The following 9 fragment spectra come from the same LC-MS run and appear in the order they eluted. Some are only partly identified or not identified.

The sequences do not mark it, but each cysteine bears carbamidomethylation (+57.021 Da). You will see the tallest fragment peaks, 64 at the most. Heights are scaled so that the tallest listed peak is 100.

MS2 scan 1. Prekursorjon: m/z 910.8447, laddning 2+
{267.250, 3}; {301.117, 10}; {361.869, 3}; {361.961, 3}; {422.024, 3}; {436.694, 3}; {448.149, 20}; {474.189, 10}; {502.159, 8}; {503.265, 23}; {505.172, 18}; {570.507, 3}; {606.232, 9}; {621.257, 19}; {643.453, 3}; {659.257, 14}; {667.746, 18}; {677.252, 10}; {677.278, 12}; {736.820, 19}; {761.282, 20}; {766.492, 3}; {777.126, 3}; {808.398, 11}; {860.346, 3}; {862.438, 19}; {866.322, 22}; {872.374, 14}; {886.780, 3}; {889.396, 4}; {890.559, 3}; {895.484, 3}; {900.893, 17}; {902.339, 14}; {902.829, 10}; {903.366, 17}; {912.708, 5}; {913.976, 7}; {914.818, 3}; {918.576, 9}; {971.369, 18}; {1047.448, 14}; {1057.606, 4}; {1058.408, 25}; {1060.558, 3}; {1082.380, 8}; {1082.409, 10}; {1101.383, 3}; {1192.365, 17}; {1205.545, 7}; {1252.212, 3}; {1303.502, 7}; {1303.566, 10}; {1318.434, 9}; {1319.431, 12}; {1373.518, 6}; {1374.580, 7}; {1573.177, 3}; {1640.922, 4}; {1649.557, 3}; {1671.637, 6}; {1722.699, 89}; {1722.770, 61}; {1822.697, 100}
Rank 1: MSDNASASSGS[Phospho]DQGPSSR
Est. probability: 45%
Observed mass: 1819.675 Da
Fragment annotation:
{267.250, 3} "?"; {301.117, 10} "?"; {361.869, 3} "?"; {361.961, 3} "?"; {422.024, 3} "?"; {436.694, 3} "y9-H3PO4++"; {448.149, 20} "b4+"; {474.189, 10} "?"; {502.159, 8} "b5-NH3+"; {503.265, 23} "y5+"; {505.172, 18} "?"; {570.507, 3} "?"; {606.232, 9} "?"; {621.257, 19} "?"; {643.453, 3} "?"; {659.257, 14} "b7-H2O+"; {667.746, 18} "?"; {677.252, 10} "b7+"; {677.278, 12} "?"; {736.820, 19} "?"; {761.282, 20} "?"; {766.492, 3} "?"; {777.126, 3} "?"; {808.398, 11} "?"; {860.346, 3} "?"; {862.438, 19} "?"; {866.322, 22} "?"; {872.374, 14} "y9-H3PO4+"; {886.780, 3} "?"; {889.396, 4} "?"; {890.559, 3} "?"; {895.484, 3} "?"; {900.893, 17} "?"; {902.339, 14} "precursor-NH3++"; {902.829, 10} "?"; {903.366, 17} "?"; {912.708, 5} "?"; {913.976, 7} "?"; {914.818, 3} "?"; {918.576, 9} "?"; {971.369, 18} "?"; {1047.448, 14} "?"; {1057.606, 4} "?"; {1058.408, 25} "?"; {1060.558, 3} "?"; {1082.380, 8} "?"; {1082.409, 10} "?"; {1101.383, 3} "?"; {1192.365, 17} "?"; {1205.545, 7} "?"; {1252.212, 3} "?"; {1303.502, 7} "?"; {1303.566, 10} "?"; {1318.434, 9} "b13+"; {1319.431, 12} "b13+ isotope"; {1373.518, 6} "y14+"; {1374.580, 7} "?"; {1573.177, 3} "?"; {1640.922, 4} "?"; {1649.557, 3} "?"; {1671.637, 6} "y17-H2O+"; {1722.699, 89} "?"; {1722.770, 61} "?"; {1822.697, 100} "?"

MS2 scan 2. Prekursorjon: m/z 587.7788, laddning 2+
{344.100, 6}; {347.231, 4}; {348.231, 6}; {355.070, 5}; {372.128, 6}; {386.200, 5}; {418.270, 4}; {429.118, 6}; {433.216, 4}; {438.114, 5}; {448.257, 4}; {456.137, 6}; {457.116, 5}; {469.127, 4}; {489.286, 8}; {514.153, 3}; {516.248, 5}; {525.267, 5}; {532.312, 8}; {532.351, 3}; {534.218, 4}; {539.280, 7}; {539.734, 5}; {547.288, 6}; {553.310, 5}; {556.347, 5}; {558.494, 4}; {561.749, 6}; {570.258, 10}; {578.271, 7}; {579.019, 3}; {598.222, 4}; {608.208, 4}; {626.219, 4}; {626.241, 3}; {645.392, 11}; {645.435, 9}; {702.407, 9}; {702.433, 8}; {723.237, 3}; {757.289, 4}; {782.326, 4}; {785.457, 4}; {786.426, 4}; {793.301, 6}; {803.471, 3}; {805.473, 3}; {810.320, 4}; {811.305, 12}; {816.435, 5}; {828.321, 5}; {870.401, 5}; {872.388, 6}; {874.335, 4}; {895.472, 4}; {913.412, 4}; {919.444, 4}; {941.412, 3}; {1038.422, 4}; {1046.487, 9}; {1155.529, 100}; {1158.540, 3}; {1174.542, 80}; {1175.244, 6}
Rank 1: QY[Phospho]TGINAISK
Est. probability: 99%
Share of listed intensity explained: 36%
Bond coverage: 8 of 9
Observed mass: 1173.543 Da
Fragment annotation:
{344.100, 6} "a2+"; {347.231, 4} "y3+"; {348.231, 6} "?"; {355.070, 5} "b2-NH3+"; {372.128, 6} "?"; {386.200, 5} "?"; {418.270, 4} "y4+"; {429.118, 6} "?"; {433.216, 4} "?"; {438.114, 5} "?"; {448.257, 4} "?"; {456.137, 6} "?"; {457.116, 5} "?"; {469.127, 4} "?"; {489.286, 8} "?"; {514.153, 3} "?"; {516.248, 5} "?"; {525.267, 5} "?"; {532.312, 8} "y5+"; {532.351, 3} "?"; {534.218, 4} "?"; {539.280, 7} "?"; {539.734, 5} "?"; {547.288, 6} "?"; {553.310, 5} "?"; {556.347, 5} "?"; {558.494, 4} "?"; {561.749, 6} "?"; {570.258, 10} "?"; {578.271, 7} "?"; {579.019, 3} "?"; {598.222, 4} "?"; {608.208, 4} "?"; {626.219, 4} "b5-NH3+"; {626.241, 3} "?"; {645.392, 11} "y6+"; {645.435, 9} "?"; {702.407, 9} "y7+"; {702.433, 8} "?"; {723.237, 3} "?"; {757.289, 4} "b6+"; {782.326, 4} "?"; {785.457, 4} "y8-H2O+"; {786.426, 4} "y8-NH3+"; {793.301, 6} "?"; {803.471, 3} "y8+"; {805.473, 3} "?"; {810.320, 4} "b7-H2O+"; {811.305, 12} "b7-NH3+"; {816.435, 5} "?"; {828.321, 5} "b7+"; {870.401, 5} "?"; {872.388, 6} "?"; {874.335, 4} "?"; {895.472, 4} "?"; {913.412, 4} "a8+"; {919.444, 4} "?"; {941.412, 3} "b8+"; {1038.422, 4} "?"; {1046.487, 9} "y9+"; {1155.529, 100} "?"; {1158.540, 3} "?"; {1174.542, 80} "precursor+"; {1175.244, 6} "?"

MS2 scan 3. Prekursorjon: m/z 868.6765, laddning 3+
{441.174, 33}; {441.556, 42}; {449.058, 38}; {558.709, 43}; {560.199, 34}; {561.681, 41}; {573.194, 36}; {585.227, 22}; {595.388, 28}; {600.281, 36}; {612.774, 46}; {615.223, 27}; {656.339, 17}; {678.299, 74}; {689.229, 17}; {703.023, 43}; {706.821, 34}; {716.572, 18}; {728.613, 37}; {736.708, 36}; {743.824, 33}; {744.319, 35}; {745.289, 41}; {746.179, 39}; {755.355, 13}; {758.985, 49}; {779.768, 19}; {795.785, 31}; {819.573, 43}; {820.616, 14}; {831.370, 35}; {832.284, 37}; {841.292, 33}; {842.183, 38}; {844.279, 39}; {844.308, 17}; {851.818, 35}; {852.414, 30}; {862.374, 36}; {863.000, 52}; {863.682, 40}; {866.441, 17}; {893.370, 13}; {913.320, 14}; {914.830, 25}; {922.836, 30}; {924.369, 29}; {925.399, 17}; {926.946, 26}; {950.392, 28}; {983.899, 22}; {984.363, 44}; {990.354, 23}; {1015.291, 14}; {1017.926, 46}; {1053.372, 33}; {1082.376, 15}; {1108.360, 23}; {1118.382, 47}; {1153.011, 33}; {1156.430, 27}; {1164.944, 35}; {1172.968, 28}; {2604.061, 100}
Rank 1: QQHVISTEEGDMMETNS[Phospho]TDDEK
Est. probability: 45%
Other contenders: QQHVISTEEGDMMET[Phospho]NSTDDEK 30%; QQHVISTEEGDMMETNST[Phospho]DDEK 10%
Observed mass: 2603.008 Da
Fragment annotation for the leading candidate:
{441.174, 33} "?"; {441.556, 42} "?"; {449.058, 38} "?"; {558.709, 43} "?"; {560.199, 34} "?"; {561.681, 41} "?"; {573.194, 36} "?"; {585.227, 22} "?"; {595.388, 28} "?"; {600.281, 36} "?"; {612.774, 46} "b11++"; {615.223, 27} "?"; {656.339, 17} "?"; {678.299, 74} "b12++"; {689.229, 17} "?"; {703.023, 43} "?"; {706.821, 34} "?"; {716.572, 18} "?"; {728.613, 37} "?"; {736.708, 36} "?"; {743.824, 33} "b13++"; {744.319, 35} "b13++ isotope"; {745.289, 41} "?"; {746.179, 39} "?"; {755.355, 13} "?"; {758.985, 49} "?"; {779.768, 19} "?"; {795.785, 31} "?"; {819.573, 43} "?"; {820.616, 14} "?"; {831.370, 35} "?"; {832.284, 37} "y14-H2O++"; {841.292, 33} "y14++"; {842.183, 38} "?"; {844.279, 39} "?"; {844.308, 17} "?"; {851.818, 35} "?"; {852.414, 30} "?"; {862.374, 36} "?"; {863.000, 52} "precursor-NH3+++"; {863.682, 40} "?"; {866.441, 17} "?"; {893.370, 13} "?"; {913.320, 14} "?"; {914.830, 25} "?"; {922.836, 30} "?"; {924.369, 29} "?"; {925.399, 17} "?"; {926.946, 26} "?"; {950.392, 28} "b17-H3PO4++"; {983.899, 22} "?"; {984.363, 44} "?"; {990.354, 23} "?"; {1015.291, 14} "?"; {1017.926, 46} "?"; {1053.372, 33} "?"; {1082.376, 15} "?"; {1108.360, 23} "?"; {1118.382, 47} "y9+"; {1153.011, 33} "?"; {1156.430, 27} "b20-NH3++"; {1164.944, 35} "b20++"; {1172.968, 28} "?"; {2604.061, 100} "?"

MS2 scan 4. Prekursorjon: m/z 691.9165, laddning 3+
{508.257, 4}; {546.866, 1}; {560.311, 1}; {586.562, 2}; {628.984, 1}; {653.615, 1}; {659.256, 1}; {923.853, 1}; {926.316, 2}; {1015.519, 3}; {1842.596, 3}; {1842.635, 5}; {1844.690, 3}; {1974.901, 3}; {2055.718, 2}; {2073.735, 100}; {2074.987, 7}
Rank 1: DDSY[Phospho]FDRY[Phospho]RDSFDGR
Est. probability: 25%
Other contenders: DDSY[Phospho]FDRYRDS[Phospho]FDGR 10%; DDSYFDRY[Phospho]RDS[Phospho]FDGR 5%; DDS[Phospho]Y[Phospho]FDRYRDSFDGR 5%
Observed mass: 2072.728 Da
Fragment annotation for the leading candidate:
{508.257, 4} "?"; {546.866, 1} "?"; {560.311, 1} "?"; {586.562, 2} "?"; {628.984, 1} "?"; {653.615, 1} "?"; {659.256, 1} "precursor-H3PO4+++"; {923.853, 1} "?"; {926.316, 2} "?"; {1015.519, 3} "?"; {1842.596, 3} "b13+"; {1842.635, 5} "?"; {1844.690, 3} "?"; {1974.901, 3} "?"; {2055.718, 2} "?"; {2073.735, 100} "precursor+"; {2074.987, 7} "?"

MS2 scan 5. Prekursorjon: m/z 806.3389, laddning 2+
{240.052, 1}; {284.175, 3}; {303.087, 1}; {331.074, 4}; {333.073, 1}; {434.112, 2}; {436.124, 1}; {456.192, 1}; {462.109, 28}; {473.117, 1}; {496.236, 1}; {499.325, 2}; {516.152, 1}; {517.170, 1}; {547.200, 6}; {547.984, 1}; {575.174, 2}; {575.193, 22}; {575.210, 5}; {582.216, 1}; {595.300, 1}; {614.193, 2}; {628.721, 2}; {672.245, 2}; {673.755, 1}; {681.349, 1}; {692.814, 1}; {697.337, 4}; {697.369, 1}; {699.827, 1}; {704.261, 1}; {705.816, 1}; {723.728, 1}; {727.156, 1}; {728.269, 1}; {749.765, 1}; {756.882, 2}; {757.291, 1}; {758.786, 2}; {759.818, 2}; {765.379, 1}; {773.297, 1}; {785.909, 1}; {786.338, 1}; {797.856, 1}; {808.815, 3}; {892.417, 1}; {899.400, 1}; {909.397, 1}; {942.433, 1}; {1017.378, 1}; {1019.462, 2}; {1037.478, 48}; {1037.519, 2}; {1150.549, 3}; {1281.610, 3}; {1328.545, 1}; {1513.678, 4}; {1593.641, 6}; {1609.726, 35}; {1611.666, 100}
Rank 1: SY[Phospho]MIPENEFHHK
Est. probability: 98%
Share of listed intensity explained: 67%
Bond coverage: 6 of 11
Observed mass: 1610.663 Da
Fragment annotation:
{240.052, 1} "?"; {284.175, 3} "y2+"; {303.087, 1} "?"; {331.074, 4} "b2+"; {333.073, 1} "?"; {434.112, 2} "a3+"; {436.124, 1} "?"; {456.192, 1} "?"; {462.109, 28} "b3+"; {473.117, 1} "?"; {496.236, 1} "?"; {499.325, 2} "?"; {516.152, 1} "?"; {517.170, 1} "?"; {547.200, 6} "a4+"; {547.984, 1} "?"; {575.174, 2} "?"; {575.193, 22} "b4+"; {575.210, 5} "?"; {582.216, 1} "?"; {595.300, 1} "?"; {614.193, 2} "?"; {628.721, 2} "?"; {672.245, 2} "b5+"; {673.755, 1} "?"; {681.349, 1} "?"; {692.814, 1} "?"; {697.337, 4} "y5+"; {697.369, 1} "?"; {699.827, 1} "?"; {704.261, 1} "?"; {705.816, 1} "?"; {723.728, 1} "?"; {727.156, 1} "?"; {728.269, 1} "?"; {749.765, 1} "?"; {756.882, 2} "?"; {757.291, 1} "?"; {758.786, 2} "?"; {759.818, 2} "?"; {765.379, 1} "?"; {773.297, 1} "?"; {785.909, 1} "?"; {786.338, 1} "?"; {797.856, 1} "?"; {808.815, 3} "?"; {892.417, 1} "?"; {899.400, 1} "?"; {909.397, 1} "?"; {942.433, 1} "?"; {1017.378, 1} "?"; {1019.462, 2} "y8-H2O+"; {1037.478, 48} "y8+"; {1037.519, 2} "?"; {1150.549, 3} "y9+"; {1281.610, 3} "y10+"; {1328.545, 1} "?"; {1513.678, 4} "?"; {1593.641, 6} "?"; {1609.726, 35} "?"; {1611.666, 100} "precursor+"

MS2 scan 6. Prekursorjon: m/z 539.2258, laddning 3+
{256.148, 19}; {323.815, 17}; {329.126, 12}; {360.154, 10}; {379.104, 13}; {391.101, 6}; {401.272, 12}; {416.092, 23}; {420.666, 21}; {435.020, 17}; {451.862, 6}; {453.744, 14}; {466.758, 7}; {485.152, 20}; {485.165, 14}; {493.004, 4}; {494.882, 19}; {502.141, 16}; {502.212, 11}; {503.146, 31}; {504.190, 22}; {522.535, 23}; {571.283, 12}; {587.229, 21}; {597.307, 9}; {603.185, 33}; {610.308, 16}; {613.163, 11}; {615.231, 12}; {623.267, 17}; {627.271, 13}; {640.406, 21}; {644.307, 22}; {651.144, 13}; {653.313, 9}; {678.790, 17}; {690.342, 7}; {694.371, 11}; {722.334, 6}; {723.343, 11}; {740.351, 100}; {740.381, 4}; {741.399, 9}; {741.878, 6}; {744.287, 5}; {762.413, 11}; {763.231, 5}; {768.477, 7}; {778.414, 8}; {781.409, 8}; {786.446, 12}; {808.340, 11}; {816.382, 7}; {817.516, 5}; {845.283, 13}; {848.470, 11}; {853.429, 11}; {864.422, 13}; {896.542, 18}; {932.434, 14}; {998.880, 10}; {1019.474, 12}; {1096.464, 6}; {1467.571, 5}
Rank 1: DQEFY[Phospho]IPY[Phospho]RPK
Est. probability: 90%
Share of listed intensity explained: 13%
Bond coverage: 3 of 10
Observed mass: 1614.656 Da
Fragment annotation:
{256.148, 19} "?"; {323.815, 17} "?"; {329.126, 12} "?"; {360.154, 10} "?"; {379.104, 13} "?"; {391.101, 6} "?"; {401.272, 12} "?"; {416.092, 23} "?"; {420.666, 21} "?"; {435.020, 17} "?"; {451.862, 6} "?"; {453.744, 14} "?"; {466.758, 7} "?"; {485.152, 20} "?"; {485.165, 14} "?"; {493.004, 4} "?"; {494.882, 19} "?"; {502.141, 16} "?"; {502.212, 11} "?"; {503.146, 31} "?"; {504.190, 22} "?"; {522.535, 23} "?"; {571.283, 12} "?"; {587.229, 21} "?"; {597.307, 9} "?"; {603.185, 33} "?"; {610.308, 16} "?"; {613.163, 11} "?"; {615.231, 12} "?"; {623.267, 17} "?"; {627.271, 13} "?"; {640.406, 21} "?"; {644.307, 22} "?"; {651.144, 13} "?"; {653.313, 9} "?"; {678.790, 17} "?"; {690.342, 7} "?"; {694.371, 11} "?"; {722.334, 6} "?"; {723.343, 11} "?"; {740.351, 100} "y5+"; {740.381, 4} "?"; {741.399, 9} "?"; {741.878, 6} "?"; {744.287, 5} "?"; {762.413, 11} "?"; {763.231, 5} "b5+"; {768.477, 7} "?"; {778.414, 8} "?"; {781.409, 8} "?"; {786.446, 12} "?"; {808.340, 11} "?"; {816.382, 7} "?"; {817.516, 5} "?"; {845.283, 13} "?"; {848.470, 11} "?"; {853.429, 11} "y6+"; {864.422, 13} "?"; {896.542, 18} "?"; {932.434, 14} "?"; {998.880, 10} "?"; {1019.474, 12} "?"; {1096.464, 6} "y7+"; {1467.571, 5} "?"

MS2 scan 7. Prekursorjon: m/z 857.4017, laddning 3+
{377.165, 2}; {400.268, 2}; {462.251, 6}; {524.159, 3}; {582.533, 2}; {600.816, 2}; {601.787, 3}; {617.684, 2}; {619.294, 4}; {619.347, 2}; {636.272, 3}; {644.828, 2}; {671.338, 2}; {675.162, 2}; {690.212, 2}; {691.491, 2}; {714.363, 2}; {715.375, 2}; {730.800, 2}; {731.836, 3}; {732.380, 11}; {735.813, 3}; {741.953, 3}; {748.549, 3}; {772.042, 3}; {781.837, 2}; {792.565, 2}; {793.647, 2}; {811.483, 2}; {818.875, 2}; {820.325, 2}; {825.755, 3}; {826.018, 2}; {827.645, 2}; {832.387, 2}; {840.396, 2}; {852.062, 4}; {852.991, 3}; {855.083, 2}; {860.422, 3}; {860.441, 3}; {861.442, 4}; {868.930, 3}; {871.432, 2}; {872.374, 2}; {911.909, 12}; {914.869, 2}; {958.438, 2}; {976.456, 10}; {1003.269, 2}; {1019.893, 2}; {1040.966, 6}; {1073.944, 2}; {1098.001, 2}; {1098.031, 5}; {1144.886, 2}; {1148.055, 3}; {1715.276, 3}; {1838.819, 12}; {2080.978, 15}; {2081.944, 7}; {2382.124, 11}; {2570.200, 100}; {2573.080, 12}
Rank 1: STSTLEIQPSRAS[Phospho]PTSDIESVER
Est. probability: 40%
Other contenders: STSTLEIQPSRASPTSDIES[Phospho]VER 35%; STSTLEIQPSRASPTS[Phospho]DIESVER 10%; STSTLEIQPSRASPT[Phospho]SDIESVER 10%
Observed mass: 2569.183 Da
Fragment annotation for the leading candidate:
{377.165, 2} "b4+"; {400.268, 2} "?"; {462.251, 6} "?"; {524.159, 3} "?"; {582.533, 2} "?"; {600.816, 2} "b11++"; {601.787, 3} "?"; {617.684, 2} "?"; {619.294, 4} "b6+"; {619.347, 2} "?"; {636.272, 3} "?"; {644.828, 2} "?"; {671.338, 2} "?"; {675.162, 2} "?"; {690.212, 2} "?"; {691.491, 2} "?"; {714.363, 2} "b7-H2O+"; {715.375, 2} "y6-NH3+"; {730.800, 2} "?"; {731.836, 3} "?"; {732.380, 11} "b7+"; {735.813, 3} "?"; {741.953, 3} "?"; {748.549, 3} "?"; {772.042, 3} "?"; {781.837, 2} "?"; {792.565, 2} "?"; {793.647, 2} "?"; {811.483, 2} "?"; {818.875, 2} "b15++"; {820.325, 2} "?"; {825.755, 3} "?"; {826.018, 2} "?"; {827.645, 2} "?"; {832.387, 2} "?"; {840.396, 2} "?"; {852.062, 4} "?"; {852.991, 3} "?"; {855.083, 2} "?"; {860.422, 3} "?"; {860.441, 3} "b8+"; {861.442, 4} "?"; {868.930, 3} "?"; {871.432, 2} "?"; {872.374, 2} "?"; {911.909, 12} "?"; {914.869, 2} "?"; {958.438, 2} "?"; {976.456, 10} "b18++"; {1003.269, 2} "?"; {1019.893, 2} "?"; {1040.966, 6} "b19++"; {1073.944, 2} "?"; {1098.001, 2} "?"; {1098.031, 5} "?"; {1144.886, 2} "?"; {1148.055, 3} "y20++"; {1715.276, 3} "?"; {1838.819, 12} "b17+"; {2080.978, 15} "b19+"; {2081.944, 7} "?"; {2382.124, 11} "y21+"; {2570.200, 100} "precursor+"; {2573.080, 12} "?"

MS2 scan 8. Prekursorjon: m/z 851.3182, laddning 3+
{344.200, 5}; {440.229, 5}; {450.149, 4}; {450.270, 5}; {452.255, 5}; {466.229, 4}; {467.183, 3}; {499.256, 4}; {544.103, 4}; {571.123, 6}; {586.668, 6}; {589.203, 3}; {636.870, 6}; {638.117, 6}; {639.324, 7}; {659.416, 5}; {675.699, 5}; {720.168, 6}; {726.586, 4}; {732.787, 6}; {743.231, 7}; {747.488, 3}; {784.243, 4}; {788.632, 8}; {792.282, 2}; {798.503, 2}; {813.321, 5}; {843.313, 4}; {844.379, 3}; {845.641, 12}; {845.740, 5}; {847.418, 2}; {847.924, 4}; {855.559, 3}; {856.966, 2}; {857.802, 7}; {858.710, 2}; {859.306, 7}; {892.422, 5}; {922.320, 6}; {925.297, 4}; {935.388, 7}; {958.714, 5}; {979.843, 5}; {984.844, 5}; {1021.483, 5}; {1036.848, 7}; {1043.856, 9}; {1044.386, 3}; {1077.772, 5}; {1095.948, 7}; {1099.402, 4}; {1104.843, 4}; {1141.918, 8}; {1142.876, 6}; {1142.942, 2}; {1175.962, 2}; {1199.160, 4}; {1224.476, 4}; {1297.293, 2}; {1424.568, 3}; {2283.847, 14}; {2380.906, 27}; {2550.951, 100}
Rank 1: DGPPVENEMFFCQHCDY[Phospho]GNR
Est. probability: 90%
Share of listed intensity explained: 12%
Bond coverage: 6 of 19
Observed mass: 2550.933 Da
Fragment annotation:
{344.200, 5} "?"; {440.229, 5} "?"; {450.149, 4} "?"; {450.270, 5} "?"; {452.255, 5} "?"; {466.229, 4} "b5+"; {467.183, 3} "?"; {499.256, 4} "?"; {544.103, 4} "?"; {571.123, 6} "?"; {586.668, 6} "?"; {589.203, 3} "y4+"; {636.870, 6} "?"; {638.117, 6} "?"; {639.324, 7} "?"; {659.416, 5} "?"; {675.699, 5} "?"; {720.168, 6} "?"; {726.586, 4} "?"; {732.787, 6} "?"; {743.231, 7} "?"; {747.488, 3} "?"; {784.243, 4} "?"; {788.632, 8} "?"; {792.282, 2} "y11++"; {798.503, 2} "?"; {813.321, 5} "?"; {843.313, 4} "?"; {844.379, 3} "?"; {845.641, 12} "precursor-NH3+++"; {845.740, 5} "?"; {847.418, 2} "?"; {847.924, 4} "?"; {855.559, 3} "?"; {856.966, 2} "?"; {857.802, 7} "y12++"; {858.710, 2} "?"; {859.306, 7} "?"; {892.422, 5} "?"; {922.320, 6} "y13++"; {925.297, 4} "?"; {935.388, 7} "?"; {958.714, 5} "?"; {979.843, 5} "?"; {984.844, 5} "?"; {1021.483, 5} "?"; {1036.848, 7} "?"; {1043.856, 9} "y15++"; {1044.386, 3} "?"; {1077.772, 5} "?"; {1095.948, 7} "?"; {1099.402, 4} "?"; {1104.843, 4} "?"; {1141.918, 8} "y17++"; {1142.876, 6} "?"; {1142.942, 2} "?"; {1175.962, 2} "?"; {1199.160, 4} "?"; {1224.476, 4} "?"; {1297.293, 2} "?"; {1424.568, 3} "?"; {2283.847, 14} "?"; {2380.906, 27} "?"; {2550.951, 100} "?"

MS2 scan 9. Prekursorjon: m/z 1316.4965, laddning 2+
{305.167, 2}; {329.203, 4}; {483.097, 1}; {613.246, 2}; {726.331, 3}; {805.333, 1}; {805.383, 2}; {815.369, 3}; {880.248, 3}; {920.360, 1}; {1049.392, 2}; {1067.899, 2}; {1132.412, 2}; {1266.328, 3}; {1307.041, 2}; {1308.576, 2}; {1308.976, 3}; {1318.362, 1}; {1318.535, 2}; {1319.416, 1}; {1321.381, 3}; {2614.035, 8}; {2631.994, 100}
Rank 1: GDS[Phospho]IEEILADSEDEEDNEEEER
Est. probability: 30%
Other contenders: GDSIEEILADS[Phospho]EDEEDNEEEER 30%
Observed mass: 2630.978 Da
Fragment annotation for the leading candidate:
{305.167, 2} "?"; {329.203, 4} "?"; {483.097, 1} "?"; {613.246, 2} "b6-H3PO4+"; {726.331, 3} "b7-H3PO4+"; {805.333, 1} "y6+"; {805.383, 2} "?"; {815.369, 3} "?"; {880.248, 3} "?"; {920.360, 1} "y7+"; {1049.392, 2} "y8+"; {1067.899, 2} "?"; {1132.412, 2} "?"; {1266.328, 3} "?"; {1307.041, 2} "?"; {1308.576, 2} "?"; {1308.976, 3} "?"; {1318.362, 1} "?"; {1318.535, 2} "?"; {1319.416, 1} "?"; {1321.381, 3} "?"; {2614.035, 8} "?"; {2631.994, 100} "precursor+"

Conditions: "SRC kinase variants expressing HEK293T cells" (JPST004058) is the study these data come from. The sample material stems from Homo sapiens. Experimental condition: strain: HEK293T; material: cell lysate; extract: TiO2 phosphopeptide enrichment. The digest was prepared with trypsin.